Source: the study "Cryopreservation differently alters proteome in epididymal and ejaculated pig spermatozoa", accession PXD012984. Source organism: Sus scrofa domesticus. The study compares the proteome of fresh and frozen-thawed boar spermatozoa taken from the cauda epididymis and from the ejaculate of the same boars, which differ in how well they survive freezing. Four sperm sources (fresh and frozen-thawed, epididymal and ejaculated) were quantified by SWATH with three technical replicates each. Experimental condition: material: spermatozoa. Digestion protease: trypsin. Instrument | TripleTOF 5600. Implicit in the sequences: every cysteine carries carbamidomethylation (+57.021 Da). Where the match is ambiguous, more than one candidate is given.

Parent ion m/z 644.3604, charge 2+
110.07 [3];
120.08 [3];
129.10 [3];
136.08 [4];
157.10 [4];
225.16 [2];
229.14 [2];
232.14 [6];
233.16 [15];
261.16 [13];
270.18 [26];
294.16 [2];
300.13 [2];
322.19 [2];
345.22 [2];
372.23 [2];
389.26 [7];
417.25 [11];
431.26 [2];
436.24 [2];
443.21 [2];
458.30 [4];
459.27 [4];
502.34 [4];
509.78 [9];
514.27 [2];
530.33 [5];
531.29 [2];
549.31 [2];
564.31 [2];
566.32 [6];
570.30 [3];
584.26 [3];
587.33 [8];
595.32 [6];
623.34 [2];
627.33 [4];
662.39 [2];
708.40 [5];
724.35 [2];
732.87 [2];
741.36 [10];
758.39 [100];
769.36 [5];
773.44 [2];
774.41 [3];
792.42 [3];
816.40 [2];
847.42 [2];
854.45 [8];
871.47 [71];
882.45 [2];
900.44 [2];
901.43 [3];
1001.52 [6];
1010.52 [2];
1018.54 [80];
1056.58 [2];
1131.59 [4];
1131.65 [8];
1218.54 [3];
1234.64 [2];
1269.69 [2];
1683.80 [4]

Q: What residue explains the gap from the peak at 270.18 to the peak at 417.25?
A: It works out to 147.07, which fits phenylalanine (F) (residue mass 147.07).

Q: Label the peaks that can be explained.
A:
* 120.08 = imm(F)
* 129.10 = a2+
* 157.10 = b2+
* 232.14 = y2+
* 233.16 = int(IF-CO)
* 261.16 = int(IF)
* 270.18 = b3+
* 300.13 = int(NGQ)
* 345.22 = y3+
* 389.26 = a4+
* 417.25 = b4+
* 436.24 = y8++
* 459.27 = y4+
* 502.34 = a5+
* 509.78 = y9++
* 530.33 = b5+
* 566.32 = y10++
* 570.30 = y5-NH3+
* 587.33 = y5+
* 741.36 = y7-NH3+
* 758.39 = y7+
* 854.45 = y8-NH3+
* 871.47 = y8+
* 1001.52 = y9-NH3+
* 1018.54 = y9+
* 1056.58 = b10+

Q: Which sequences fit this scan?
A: GVIFINGQNLGR
P(correct): 99%

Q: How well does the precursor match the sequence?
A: Computed m/z 644.3620, giving -2.5 ppm error.

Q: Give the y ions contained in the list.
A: y2, y3, y4, y5, y7, y8, y9 and y10.

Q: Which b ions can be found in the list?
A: b2, b3, b4, b5 and b10.

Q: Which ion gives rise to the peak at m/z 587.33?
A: At m/z 587.33 the ion is y5+, which denotes the last 5 residues (QNLGR), charge 1+.